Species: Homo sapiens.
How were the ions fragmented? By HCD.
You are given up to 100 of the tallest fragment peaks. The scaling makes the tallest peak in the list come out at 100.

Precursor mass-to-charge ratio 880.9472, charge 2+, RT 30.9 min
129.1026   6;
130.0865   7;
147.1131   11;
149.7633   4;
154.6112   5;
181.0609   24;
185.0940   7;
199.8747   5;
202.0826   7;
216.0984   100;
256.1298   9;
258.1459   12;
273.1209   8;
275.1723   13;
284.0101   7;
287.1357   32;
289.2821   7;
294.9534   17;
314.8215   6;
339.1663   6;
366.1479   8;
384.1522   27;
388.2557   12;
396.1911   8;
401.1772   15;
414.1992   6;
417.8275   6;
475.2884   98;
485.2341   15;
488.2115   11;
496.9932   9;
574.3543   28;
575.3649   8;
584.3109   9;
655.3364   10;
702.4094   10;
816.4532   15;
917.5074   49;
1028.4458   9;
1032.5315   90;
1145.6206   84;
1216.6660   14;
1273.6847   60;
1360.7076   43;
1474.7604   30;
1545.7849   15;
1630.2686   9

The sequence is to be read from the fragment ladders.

A precursor at m/z 880.9472 with charge 2+ means a neutral mass of 1759.880 Da.

y ladder from the C-terminus, baseline water + proton = 19.018:
y1 147.1131: +128.0953 = K
y2 275.1723: +128.0592 = Q
y3 388.2557: +113.0834 = L/I
y4 475.2884: +87.0327 = S
y5 574.3543: +99.0659 = V
y6 702.4094: +128.0551 = Q
y7 816.4532: +114.0438 = N
y8 917.5074: +101.0542 = T
y9 1032.5315: +115.0241 = D
y10 1145.6206: +113.0891 = L/I
y11 1216.6660: +71.0454 = A
y12 1273.6847: +57.0187 = G
y13 1360.7076: +87.0229 = S
y14 1474.7604: +114.0528 = N
y15 1545.7849: +71.0245 = A
Spacing between the final y ion and MH+: 215.10 = perhaps N + T, or Q + S (order unknown)

In the b series, reading runs from the N-terminus and begins at a proton (1.007):
b2 216.0984: +215.0911 = perhaps N + T, or Q + S (order unknown)
b3 287.1357: +71.0373 = A
b4 401.1772: +114.0415 = N
b5 488.2115: +87.0343 = S

So far the sequence reads <215.0911>ANSGALDTNQVSLQK, with masses in place of the unread parts. I and L are not distinguished.

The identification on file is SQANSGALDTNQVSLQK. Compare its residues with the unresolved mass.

215.0911 = SQ (calculated 215.091)
Whole peptide: calculated 1759.870 Da, measured 1759.880.

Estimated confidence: 0.99
Labelled peaks: [(147.11, "y1 +K"), (275.17, "y2 +Q"), (388.26, "y3 +L"), (475.29, "y4 +S"), (574.35, "y5 +V"), (702.41, "y6 +Q"), (816.45, "y7 +N"), (917.51, "y8 +T"), (1032.53, "y9 +D"), (1145.62, "y10 +L"), (1216.67, "y11 +A"), (1273.68, "y12 +G"), (1360.71, "y13 +S"), (1474.76, "y14 +N"), (1545.78, "y15 +A"), (216.10, "b2 +SQ"), (287.14, "b3 +A"), (401.18, "b4 +N"), (488.21, "b5 +S"), (129.10, "y1-H2O"), (130.09, "y1-NH3"), (258.15, "y2-NH3"), (384.15, "b4-NH3"), (202.08, "int(NS)"), (273.12, "int(ANS)")]